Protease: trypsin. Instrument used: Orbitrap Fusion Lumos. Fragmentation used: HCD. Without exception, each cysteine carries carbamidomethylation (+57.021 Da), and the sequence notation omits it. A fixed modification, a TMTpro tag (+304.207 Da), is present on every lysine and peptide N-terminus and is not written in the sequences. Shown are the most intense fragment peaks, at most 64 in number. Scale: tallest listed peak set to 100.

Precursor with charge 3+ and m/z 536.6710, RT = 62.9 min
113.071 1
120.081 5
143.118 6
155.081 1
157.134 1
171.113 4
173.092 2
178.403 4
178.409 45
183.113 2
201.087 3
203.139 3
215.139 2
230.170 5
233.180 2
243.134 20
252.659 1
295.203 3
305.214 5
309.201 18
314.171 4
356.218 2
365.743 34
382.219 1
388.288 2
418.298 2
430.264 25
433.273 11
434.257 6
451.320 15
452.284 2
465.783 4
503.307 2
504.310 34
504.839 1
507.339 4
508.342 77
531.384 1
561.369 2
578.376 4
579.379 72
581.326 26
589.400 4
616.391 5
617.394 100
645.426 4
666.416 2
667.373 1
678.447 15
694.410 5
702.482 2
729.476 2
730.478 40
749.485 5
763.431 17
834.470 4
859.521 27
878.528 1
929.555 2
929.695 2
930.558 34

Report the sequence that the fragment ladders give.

Precursor m/z = 536.6710, charge = 3+, neutral mass = 1606.991 Da.

y series, C-terminal end first, starting from the mass of water plus a proton (19.018):
y1 451.320: +432.302 = K(+304.21)
y2 508.342: +57.022 = G
y3 579.379: +71.037 = A
y4 678.447: +99.068 = V
y5 749.485: +71.038 = A
y6 878.528: +129.043 = E
How far from the last y ion to MH+? 729.47 = a stretch that the mass alone does not identify

The b ladder begins at 1.007 (a proton) and is read from the N-terminus:
b1 433.273: +432.266 = Q with the terminal +304.21
b2 504.310: +71.037 = A
b3 617.394: +113.084 = L/I
b4 730.478: +113.084 = L/I
b5 859.521: +129.043 = E
b6 930.558: +71.037 = A

Peptide match QALLEAVAGK; calc. mass 1606.990 Da. Caveat: nothing in these steps tells L from I.

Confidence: confident
Peaks accounted for:
AV-CO internal	143.118
AV internal	171.113
EA-CO internal	173.092
EA internal	201.087
LE-CO internal	215.139
LE internal	243.134
tag ion	305.214
LEA internal	314.171
LLE internal	356.218
b1	433.273
y1	451.320
b2	504.310
y2	508.342
y3-H2O	561.369
y3	579.379
a3	589.400
b3	617.394
y4	678.447
a4	702.482
b4	730.478
y5	749.485
b5	859.521
y6	878.528
b6	930.558